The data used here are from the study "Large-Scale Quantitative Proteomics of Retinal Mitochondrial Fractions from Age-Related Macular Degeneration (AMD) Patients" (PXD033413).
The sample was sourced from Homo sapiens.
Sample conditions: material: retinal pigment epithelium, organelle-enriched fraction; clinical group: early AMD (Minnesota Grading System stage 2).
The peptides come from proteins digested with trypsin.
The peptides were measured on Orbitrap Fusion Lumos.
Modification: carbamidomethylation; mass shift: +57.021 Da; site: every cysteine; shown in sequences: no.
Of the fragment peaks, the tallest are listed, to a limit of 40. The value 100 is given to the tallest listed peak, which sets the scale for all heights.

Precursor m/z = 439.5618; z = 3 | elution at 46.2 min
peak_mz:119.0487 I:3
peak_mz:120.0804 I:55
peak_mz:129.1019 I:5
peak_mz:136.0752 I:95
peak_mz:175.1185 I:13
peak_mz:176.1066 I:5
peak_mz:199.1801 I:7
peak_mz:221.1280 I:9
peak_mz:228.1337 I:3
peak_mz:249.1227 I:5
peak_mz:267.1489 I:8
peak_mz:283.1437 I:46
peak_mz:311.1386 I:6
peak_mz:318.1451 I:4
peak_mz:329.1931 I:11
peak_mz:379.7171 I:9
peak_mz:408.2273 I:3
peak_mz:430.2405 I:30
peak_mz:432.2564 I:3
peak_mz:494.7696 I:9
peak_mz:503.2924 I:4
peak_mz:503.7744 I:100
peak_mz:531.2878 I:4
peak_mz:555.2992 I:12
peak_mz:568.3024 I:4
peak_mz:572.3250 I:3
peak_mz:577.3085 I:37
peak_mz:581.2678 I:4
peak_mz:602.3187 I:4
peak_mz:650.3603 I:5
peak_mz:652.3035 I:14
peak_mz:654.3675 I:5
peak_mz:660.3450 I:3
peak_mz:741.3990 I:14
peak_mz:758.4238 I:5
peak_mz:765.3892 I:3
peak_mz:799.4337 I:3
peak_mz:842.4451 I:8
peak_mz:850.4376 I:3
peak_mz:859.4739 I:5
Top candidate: YFFTSVSRPGR
Confidence: near certain
Molecular formula: C61H89N17O16; Calculated monoisotopic mass: 1315.6673 Da; Intensity explained: 85%; Cleavages seen: 7 of 10; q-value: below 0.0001; Protein: HLA class I histocompatibility antigen, A alpha chain (HLA-A, P04439); Taxon: Homo sapiens; Neutral mass: 1315.664 Da; Residues the ladder does not order: S5-V6, S7-R8, P9-G10
Ions assigned: 120.0804 immonium F, 136.0752 immonium Y, 175.1185 y1, 221.1280 int(FT-CO), 249.1227 int(FT), 283.1437 a2, 311.1386 b2, 329.1931 y3, 379.7171 y7++, 430.2405 y8++, 494.7696 y9-H2O++, 503.7744 y9++, 555.2992 y5-NH3, 568.3024 y10-H2O++, 572.3250 y5, 577.3085 y10++, 654.3675 y6-NH3, 741.3990 y7-NH3, 758.4238 y7, 842.4451 y8-NH3, 859.4739 y8